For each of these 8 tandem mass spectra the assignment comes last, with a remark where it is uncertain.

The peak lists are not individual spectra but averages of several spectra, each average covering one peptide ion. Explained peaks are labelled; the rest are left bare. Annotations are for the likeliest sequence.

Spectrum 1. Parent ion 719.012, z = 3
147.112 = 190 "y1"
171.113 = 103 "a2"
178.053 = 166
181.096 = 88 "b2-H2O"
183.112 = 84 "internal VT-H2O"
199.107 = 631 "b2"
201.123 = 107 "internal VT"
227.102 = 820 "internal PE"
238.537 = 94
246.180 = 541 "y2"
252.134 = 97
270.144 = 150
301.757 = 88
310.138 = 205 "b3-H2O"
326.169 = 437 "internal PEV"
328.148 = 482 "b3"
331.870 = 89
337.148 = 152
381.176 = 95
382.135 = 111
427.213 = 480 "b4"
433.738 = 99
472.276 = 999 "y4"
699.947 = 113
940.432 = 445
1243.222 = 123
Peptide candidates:
* TPEVTC(cam)VVVDVSH(ox)EDPEVK	0.90
Monoisotopic mass: 2154.0151 Da
Share of listed intensity explained: 74%
Residues the ladder does not order: T1-P2, T5-D15, P16-E17

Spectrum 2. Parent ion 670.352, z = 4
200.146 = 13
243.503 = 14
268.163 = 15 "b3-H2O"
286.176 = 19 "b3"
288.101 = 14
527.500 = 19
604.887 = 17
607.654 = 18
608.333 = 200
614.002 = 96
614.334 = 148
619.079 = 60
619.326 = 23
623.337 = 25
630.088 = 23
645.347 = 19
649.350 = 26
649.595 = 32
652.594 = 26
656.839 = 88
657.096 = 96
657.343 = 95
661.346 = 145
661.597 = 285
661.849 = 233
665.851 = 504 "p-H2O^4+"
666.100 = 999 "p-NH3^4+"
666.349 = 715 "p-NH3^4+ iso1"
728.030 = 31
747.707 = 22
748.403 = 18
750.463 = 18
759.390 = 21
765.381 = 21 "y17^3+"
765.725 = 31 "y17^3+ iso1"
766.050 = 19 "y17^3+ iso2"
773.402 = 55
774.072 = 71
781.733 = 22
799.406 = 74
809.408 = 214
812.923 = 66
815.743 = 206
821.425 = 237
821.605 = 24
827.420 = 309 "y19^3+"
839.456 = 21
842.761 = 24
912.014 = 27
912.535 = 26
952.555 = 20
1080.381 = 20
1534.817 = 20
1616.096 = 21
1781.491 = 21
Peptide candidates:
* VVSVLTVLHQDWLNGKEYKC(cam)K(hex)	0.50

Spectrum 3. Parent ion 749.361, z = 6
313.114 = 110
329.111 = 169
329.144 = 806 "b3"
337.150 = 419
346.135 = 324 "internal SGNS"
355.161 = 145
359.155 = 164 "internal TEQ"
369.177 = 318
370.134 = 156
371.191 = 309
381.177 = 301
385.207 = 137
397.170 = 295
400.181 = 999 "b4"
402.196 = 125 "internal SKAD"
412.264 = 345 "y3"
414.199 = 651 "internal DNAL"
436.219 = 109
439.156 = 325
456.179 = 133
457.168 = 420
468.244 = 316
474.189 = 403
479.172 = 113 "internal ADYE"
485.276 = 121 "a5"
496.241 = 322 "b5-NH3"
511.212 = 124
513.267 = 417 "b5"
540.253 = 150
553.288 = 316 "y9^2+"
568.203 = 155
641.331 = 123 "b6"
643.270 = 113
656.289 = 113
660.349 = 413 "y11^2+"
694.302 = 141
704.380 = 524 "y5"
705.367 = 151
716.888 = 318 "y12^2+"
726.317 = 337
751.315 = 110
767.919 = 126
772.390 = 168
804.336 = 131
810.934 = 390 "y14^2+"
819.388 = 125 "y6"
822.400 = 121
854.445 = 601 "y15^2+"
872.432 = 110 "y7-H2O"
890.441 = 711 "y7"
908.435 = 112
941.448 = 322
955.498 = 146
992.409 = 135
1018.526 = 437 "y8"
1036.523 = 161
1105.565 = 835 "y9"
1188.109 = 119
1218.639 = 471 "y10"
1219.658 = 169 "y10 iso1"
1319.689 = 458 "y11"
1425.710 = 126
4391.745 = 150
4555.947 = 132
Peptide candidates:
* VDNALQSGNSQESVTEQDSKDSTYSLSSTLTLSKADYEKHK	0.90
Monoisotopic mass: 4490.1209 Da
Share of listed intensity explained: 58%
Residues the ladder does not order: V1-N3, S7-L26, S28-T29, Y37-E38, K39-K41

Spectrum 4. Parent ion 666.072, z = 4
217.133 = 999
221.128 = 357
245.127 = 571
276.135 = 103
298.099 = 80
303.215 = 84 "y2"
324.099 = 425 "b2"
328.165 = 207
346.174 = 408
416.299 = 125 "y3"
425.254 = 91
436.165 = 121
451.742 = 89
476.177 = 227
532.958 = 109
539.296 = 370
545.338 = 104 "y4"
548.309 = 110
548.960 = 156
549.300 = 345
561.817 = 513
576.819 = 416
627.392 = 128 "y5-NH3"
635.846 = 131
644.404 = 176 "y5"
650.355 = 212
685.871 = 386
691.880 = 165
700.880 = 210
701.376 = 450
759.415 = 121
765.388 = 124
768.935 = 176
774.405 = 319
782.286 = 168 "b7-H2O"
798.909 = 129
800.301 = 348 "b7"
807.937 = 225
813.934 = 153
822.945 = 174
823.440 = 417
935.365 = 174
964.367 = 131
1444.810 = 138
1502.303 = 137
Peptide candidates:
* YC(cam)FQGSGYPFTFGGGTK(hex)VEIKR	0.90
Monoisotopic mass: 2660.2581 Da
Share of listed intensity explained: 14%
Residues the ladder does not order: Y1-C2, F3-G7, Y8-K17, K21-R22

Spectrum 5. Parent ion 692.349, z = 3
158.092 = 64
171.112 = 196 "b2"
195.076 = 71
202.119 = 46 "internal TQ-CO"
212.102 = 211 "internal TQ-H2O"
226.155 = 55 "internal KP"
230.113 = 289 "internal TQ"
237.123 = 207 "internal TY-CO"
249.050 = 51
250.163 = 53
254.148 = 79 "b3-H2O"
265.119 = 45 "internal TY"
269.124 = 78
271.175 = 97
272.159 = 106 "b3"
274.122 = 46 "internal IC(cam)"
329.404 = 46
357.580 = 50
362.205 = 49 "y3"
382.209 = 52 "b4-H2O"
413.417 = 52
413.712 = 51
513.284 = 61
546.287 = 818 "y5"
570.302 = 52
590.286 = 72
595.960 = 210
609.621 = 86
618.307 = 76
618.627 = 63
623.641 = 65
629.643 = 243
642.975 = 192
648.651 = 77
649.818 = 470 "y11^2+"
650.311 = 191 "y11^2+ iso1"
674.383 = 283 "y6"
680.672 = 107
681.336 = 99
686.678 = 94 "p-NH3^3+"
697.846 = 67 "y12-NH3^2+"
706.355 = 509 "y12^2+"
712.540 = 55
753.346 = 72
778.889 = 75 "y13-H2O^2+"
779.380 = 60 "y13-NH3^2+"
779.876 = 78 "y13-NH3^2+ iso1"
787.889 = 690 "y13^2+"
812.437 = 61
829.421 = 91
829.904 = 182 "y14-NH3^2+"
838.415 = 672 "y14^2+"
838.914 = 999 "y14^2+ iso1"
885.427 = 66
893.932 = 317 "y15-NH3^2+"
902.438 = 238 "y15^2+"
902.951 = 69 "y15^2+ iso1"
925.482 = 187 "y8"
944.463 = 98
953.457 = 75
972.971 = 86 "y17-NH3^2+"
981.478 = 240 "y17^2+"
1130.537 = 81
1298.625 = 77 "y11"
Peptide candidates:
* LGTQTYIC(cam)NVNHKPSNTK	0.99
Monoisotopic mass: 2074.0266 Da
Share of listed intensity explained: 75%
Residues the ladder does not order: C8-V10, N11-H12, P14-S15, N16-K18

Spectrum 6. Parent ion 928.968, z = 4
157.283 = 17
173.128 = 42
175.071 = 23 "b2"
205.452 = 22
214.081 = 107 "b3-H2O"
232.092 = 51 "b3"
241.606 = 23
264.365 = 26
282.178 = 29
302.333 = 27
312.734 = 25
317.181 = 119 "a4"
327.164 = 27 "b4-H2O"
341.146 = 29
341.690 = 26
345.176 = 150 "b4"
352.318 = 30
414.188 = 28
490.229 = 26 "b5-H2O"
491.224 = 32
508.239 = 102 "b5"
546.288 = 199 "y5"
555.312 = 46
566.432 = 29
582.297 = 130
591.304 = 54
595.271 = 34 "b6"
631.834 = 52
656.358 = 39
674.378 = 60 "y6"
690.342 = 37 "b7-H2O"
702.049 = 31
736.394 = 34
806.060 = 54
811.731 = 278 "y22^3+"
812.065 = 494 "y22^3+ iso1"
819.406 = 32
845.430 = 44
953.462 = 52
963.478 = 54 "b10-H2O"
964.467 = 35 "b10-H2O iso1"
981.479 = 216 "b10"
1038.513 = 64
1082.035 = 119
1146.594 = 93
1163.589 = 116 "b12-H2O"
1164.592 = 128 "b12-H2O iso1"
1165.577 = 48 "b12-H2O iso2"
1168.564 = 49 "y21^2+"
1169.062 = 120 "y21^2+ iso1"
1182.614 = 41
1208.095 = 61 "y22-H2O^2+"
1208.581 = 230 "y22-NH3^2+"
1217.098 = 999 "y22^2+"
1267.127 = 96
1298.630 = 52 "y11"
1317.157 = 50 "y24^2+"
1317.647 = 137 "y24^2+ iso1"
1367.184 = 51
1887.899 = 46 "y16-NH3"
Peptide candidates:
* SSGLYSLSSVVTVPSSSLGTQTYIC(cam)NVNHKPSNTK	0.90
Monoisotopic mass: 3711.8414 Da
Share of listed intensity explained: 74%
Residues the ladder does not order: L7-V10, T12-V13, S15-I24, C25-H29, P31-K35

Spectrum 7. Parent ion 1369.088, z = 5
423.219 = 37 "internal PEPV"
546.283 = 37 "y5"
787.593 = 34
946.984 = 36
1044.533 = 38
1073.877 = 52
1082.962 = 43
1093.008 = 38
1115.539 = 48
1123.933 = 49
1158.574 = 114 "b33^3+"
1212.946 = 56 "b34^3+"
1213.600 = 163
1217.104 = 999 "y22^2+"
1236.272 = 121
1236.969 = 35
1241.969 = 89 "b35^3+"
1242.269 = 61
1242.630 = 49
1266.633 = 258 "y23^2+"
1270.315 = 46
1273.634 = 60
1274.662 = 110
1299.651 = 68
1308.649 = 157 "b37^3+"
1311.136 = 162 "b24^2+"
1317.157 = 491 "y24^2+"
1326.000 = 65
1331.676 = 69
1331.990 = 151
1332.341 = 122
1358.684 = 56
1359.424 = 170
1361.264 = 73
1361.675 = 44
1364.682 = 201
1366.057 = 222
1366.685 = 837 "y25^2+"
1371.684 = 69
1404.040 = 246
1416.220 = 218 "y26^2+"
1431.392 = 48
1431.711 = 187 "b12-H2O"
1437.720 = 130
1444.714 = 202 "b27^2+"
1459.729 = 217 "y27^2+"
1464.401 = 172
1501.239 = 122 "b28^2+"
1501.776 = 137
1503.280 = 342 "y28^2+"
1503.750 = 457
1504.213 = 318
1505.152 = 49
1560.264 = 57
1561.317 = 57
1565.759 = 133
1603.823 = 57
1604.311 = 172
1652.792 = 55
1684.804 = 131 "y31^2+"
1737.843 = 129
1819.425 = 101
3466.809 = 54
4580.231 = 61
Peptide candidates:
* KDYFPEPVTVSWNSGALTSGVHTFPAVLQSSGLYSLSSVVTVPSSSLGTQTYIC(cam)NVNHKPSNTK	0.60

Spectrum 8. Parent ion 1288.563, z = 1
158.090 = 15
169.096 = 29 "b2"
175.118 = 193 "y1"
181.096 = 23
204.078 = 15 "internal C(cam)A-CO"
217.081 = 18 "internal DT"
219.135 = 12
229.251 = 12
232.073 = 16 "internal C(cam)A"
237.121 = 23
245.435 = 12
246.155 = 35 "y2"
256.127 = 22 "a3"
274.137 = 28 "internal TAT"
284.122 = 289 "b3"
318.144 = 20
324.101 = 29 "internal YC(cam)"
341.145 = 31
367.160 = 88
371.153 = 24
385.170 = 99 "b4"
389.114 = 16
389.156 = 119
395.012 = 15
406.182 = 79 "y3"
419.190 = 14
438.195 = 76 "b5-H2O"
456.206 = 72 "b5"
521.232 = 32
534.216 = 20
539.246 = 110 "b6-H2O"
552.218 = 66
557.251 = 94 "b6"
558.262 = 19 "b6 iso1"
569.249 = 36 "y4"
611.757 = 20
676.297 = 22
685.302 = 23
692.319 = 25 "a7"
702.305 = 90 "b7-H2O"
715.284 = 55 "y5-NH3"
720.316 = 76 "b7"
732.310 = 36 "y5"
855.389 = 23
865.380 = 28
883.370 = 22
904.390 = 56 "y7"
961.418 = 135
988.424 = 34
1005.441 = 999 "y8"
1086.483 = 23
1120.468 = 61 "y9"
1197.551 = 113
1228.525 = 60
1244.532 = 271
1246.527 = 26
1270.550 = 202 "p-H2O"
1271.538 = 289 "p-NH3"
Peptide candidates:
* PADTATYYC(cam)AR	0.99
Monoisotopic mass: 1287.5554 Da
Share of listed intensity explained: 70%
Residues the ladder does not order: P1-A2

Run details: The technique used to fragment the peptides was HCD.